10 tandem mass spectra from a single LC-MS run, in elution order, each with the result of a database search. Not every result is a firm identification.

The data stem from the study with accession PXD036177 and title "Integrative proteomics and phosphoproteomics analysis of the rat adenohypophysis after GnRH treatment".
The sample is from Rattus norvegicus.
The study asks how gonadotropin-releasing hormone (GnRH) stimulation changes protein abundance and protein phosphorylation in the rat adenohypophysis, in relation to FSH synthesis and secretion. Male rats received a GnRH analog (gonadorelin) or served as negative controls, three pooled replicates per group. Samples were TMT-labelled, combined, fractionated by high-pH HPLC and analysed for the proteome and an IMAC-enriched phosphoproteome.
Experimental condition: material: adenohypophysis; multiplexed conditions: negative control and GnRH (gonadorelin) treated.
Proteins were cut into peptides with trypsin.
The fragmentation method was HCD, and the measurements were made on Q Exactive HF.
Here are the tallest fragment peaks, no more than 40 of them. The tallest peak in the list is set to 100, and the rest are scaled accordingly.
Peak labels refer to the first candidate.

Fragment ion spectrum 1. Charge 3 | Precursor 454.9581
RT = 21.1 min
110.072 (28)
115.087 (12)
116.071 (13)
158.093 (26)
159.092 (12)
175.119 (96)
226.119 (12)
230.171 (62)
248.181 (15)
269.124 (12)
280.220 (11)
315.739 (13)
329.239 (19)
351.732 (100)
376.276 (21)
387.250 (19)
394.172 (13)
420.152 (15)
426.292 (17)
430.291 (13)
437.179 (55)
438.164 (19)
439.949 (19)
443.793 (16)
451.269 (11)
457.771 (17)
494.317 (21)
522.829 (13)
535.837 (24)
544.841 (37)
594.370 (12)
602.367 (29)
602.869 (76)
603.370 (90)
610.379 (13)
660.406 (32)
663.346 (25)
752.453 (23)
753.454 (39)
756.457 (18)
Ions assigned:
* 175.119 = y1+ +R
* 660.406 = y6+
* 351.732 = b2++ +[TMT6plex]-K[TMT6plex]D
* 387.250 = b3++ +A
* 443.793 = b4++ +I
* 494.317 = b5++ +T
* 544.841 = b6++ +T
* 594.370 = b7++ +V
* 158.093 = y1-NH3+
* 535.837 = b6-H2O++
* 230.171 = intact tag
Ranking: {"[TMT6plex]-K[TMT6plex]DAITTVR at M+1": "99%"}
Explained intensity: 40%; Neutral mass: 1361.852 Da (M+1 peak)

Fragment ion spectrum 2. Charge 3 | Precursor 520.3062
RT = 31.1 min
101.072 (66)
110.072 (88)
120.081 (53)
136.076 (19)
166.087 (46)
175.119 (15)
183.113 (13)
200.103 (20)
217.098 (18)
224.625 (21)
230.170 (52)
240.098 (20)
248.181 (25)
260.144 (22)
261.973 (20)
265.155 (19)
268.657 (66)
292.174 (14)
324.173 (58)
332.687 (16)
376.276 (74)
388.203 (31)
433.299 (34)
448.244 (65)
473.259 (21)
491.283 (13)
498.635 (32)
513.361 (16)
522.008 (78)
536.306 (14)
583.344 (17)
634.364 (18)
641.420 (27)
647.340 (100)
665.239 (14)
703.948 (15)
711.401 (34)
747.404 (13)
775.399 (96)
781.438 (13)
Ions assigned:
* 376.276 = y1+ +K[TMT6plex]
* 634.364 = y3+ +Q[Deamidated]E
* 781.438 = y4+ +F
* 513.361 = b3+ +[TMT6plex]-AVI
* 641.420 = b4+ +Q
* 101.072 = imm. Q
* 110.072 = imm. H
* 120.081 = imm. F
* 230.170 = intact tag
Ranking: {"[TMT6plex]-AVIQHFQ[Deamidated]EK[TMT6plex]": "55%"}
Neutral mass: 1557.897 Da

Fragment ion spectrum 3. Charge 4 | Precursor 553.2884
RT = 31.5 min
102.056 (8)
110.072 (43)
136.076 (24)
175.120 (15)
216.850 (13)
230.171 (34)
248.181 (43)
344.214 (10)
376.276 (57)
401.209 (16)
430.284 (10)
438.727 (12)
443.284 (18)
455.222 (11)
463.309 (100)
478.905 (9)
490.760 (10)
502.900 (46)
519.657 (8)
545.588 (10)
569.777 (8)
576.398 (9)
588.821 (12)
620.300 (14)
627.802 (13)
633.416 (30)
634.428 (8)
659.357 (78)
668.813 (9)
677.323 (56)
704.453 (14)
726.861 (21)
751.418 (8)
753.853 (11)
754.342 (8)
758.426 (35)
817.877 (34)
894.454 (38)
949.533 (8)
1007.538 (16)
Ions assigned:
* 376.276 = y1+ +K[TMT6plex]
* 463.309 = y2+ +S
* 576.398 = y3+ +I
* 633.416 = y4+ +G
* 704.453 = y5+ +A
* 569.777 = y8++ +C[Carbamidomethyl]HD[Cation:Na]
* 620.300 = y9++ +T
* 677.323 = y10++ +N
* 726.861 = y11++ +V
* 344.214 = b1+ +[TMT6plex]-N
* 443.284 = b2+ +V
* 659.357 = b4+ +TD
* 758.426 = b5+ +V
* 753.853 = b11++
* 817.877 = b13++ +AG
* 668.813 = y10-NH3++
* 110.072 = imm. H
* 230.171 = intact tag
Ranking: {"[TMT6plex]-NVTDVVNTC[Carbamidomethyl]HDAGISK[TMT6plex] with a sodium ion in place of a proton (+21.982 Da) (unlocalised)": "90%"}
Species: Rattus norvegicus; Neutral mass: 2209.124 Da

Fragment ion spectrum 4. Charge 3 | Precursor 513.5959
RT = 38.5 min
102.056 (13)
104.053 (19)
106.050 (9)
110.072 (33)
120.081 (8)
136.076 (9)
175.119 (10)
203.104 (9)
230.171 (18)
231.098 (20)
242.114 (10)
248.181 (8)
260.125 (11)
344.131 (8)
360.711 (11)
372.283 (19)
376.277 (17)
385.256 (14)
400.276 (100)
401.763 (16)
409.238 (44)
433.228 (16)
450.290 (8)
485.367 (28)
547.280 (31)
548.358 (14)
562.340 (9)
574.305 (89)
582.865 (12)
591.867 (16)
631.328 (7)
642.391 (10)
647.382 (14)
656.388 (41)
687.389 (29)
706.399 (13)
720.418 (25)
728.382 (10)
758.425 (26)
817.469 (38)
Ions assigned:
* 106.050 = y1+ +S
* 260.125 = y3+ +PG
* 728.382 = b4+
* 433.228 = b5++ +H
* 547.280 = b7++ +ID
* 242.114 = y3-H2O+
* 631.328 = b9-H2O++
* 110.072 = imm. H
* 120.081 = imm. F
* 136.076 = imm. Y
* 230.171 = intact tag
Ranking: {"[TMT6plex]-TYFSHIDVSPGS": "60%"}
Neutral mass: 1537.766 Da

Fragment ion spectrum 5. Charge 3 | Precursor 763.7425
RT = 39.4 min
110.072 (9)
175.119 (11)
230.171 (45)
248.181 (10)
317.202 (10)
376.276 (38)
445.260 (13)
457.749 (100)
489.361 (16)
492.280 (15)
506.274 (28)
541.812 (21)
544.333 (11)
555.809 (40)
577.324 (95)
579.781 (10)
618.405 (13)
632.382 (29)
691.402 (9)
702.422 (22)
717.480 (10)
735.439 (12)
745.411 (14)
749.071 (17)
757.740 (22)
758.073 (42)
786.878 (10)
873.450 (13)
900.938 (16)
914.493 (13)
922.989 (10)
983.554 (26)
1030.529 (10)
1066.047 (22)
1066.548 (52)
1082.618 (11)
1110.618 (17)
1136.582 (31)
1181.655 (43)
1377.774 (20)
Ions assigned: none
Ranking: unknown
Neutral mass: 2288.206 Da

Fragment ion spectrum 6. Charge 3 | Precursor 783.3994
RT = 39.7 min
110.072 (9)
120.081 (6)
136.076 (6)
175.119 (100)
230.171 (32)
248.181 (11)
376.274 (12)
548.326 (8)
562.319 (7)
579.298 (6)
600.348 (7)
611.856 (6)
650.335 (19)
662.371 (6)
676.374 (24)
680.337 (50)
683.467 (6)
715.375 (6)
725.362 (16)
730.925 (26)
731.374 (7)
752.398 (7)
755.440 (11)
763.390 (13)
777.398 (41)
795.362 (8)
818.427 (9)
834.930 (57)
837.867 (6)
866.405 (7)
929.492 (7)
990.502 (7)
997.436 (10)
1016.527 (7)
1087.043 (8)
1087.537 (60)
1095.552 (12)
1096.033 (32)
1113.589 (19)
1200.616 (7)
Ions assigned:
* 175.119 = y1+ +R
* 600.348 = y6+
* 715.375 = y7+ +D
* 1016.527 = y10+ +STL
* 1113.589 = y11+ +P
* 1200.616 = y12+ +S
* 650.335 = b4+
* 818.427 = b6+ +PA
* 777.398 = prec-NH3+++
* 120.081 = imm. F
* 230.171 = intact tag
Ranking: {"[TMT6plex]-DFASPANSQSPSTLDSALGPR at M+1": "90%"}
Explained intensity: 36%; Species: Rattus norvegicus; Neutral mass: 2347.176 Da (M+1 peak)

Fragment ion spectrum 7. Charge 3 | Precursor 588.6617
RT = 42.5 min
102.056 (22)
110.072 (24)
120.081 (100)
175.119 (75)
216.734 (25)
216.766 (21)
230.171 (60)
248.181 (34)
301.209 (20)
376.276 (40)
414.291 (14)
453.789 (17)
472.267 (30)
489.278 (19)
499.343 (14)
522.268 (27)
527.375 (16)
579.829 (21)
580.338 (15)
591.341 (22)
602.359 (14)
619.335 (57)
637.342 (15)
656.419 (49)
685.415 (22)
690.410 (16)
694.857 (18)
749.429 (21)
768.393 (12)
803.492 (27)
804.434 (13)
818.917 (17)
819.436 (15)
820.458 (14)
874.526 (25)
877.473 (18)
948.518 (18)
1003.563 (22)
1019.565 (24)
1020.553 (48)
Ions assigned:
* 175.119 = y1+ +R
* 489.278 = y4+ +VNT
* 602.359 = y5+ +L
* 749.429 = y6+ +F
* 820.458 = y7+ +A
* 948.518 = y8+ +Q
* 499.343 = b3+ +[TMT6plex]-VAV
* 685.415 = b5+ +GE
* 102.056 = imm. E
* 120.081 = imm. F
* 230.171 = intact tag
Ranking: {"[TMT6plex]-VAVGEEQAFLVNTR at M+2": "90%"}
Explained intensity: 35%; Species: Rattus norvegicus; Neutral mass: 1762.963 Da (M+2 peak)

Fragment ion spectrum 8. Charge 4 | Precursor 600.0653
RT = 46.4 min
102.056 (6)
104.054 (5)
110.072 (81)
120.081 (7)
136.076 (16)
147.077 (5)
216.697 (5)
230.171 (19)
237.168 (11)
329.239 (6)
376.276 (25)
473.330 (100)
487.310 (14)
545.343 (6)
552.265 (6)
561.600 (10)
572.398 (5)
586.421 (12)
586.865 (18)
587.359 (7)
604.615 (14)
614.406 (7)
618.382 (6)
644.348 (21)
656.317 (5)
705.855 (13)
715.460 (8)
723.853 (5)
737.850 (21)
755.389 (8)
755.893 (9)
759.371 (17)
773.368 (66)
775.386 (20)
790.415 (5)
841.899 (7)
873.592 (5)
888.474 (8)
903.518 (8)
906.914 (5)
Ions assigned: none
Ranking: not identified
Neutral mass: 2396.232 Da

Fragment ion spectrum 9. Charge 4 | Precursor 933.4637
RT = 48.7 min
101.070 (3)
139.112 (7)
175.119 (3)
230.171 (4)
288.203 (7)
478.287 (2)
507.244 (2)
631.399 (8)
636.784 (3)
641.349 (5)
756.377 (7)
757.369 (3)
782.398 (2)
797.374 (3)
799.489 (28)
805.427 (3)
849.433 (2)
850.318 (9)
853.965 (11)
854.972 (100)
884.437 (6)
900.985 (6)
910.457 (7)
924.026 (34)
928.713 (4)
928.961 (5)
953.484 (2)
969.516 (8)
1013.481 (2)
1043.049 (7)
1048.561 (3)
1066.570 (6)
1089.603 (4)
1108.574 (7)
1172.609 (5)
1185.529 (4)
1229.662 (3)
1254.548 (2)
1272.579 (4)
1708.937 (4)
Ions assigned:
* 175.119 = y1+ +R
* 288.203 = y2+ +L
* 1089.603 = y9+
* 900.985 = y15++
* 969.516 = y16++ +H
* 1043.049 = y17++ +F
* 1108.574 = y18++ +M
* 1172.609 = y19++ +Q
* 478.287 = b2+ +[TMT6plex]-FT
* 641.349 = b3+ +Y
* 756.377 = b4+ +D
* 884.437 = b5+ +Q
* 1013.481 = b6+ +E
* 1185.529 = b8+ +GD
* 1254.548 = b9-H2O+
* 928.713 = prec-NH3++++
* 101.070 = imm. Q
* 230.171 = intact tag
* 928.961 = prec-NH3++++ 13C
Ranking: {"[TMT6plex]-FTYDQEGDSLQMFHTLERPDQGFQIVELR at M+2": "98%"}
Explained intensity: 27%; Species: Rattus norvegicus; Neutral mass: 3729.826 Da (M+2 peak)

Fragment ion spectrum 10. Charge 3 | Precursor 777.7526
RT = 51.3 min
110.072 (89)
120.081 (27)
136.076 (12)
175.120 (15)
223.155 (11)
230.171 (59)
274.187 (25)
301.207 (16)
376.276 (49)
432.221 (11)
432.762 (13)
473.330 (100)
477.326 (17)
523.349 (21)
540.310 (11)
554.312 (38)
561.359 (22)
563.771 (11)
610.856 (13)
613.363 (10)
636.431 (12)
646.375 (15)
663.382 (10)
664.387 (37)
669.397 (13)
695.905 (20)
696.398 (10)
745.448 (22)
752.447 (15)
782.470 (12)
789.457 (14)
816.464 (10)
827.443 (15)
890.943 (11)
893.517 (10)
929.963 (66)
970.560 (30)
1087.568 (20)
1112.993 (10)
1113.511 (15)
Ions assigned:
* 376.276 = y1+ +K[TMT6plex]
* 473.330 = y2+ +P
* 563.771 = y7++
* 301.207 = b1+ +[TMT6plex]-A
* 432.762 = b6++
* 929.963 = b14++
* 110.072 = imm. H
* 230.171 = intact tag
Ranking: {"[TMT6plex]-AHLLAEVIENLEC[Carbamidomethyl]DPK[TMT6plex] with a sodium ion in place of a proton (+21.982 Da); the site is not settled": "40%"}
Neutral mass: 2330.236 Da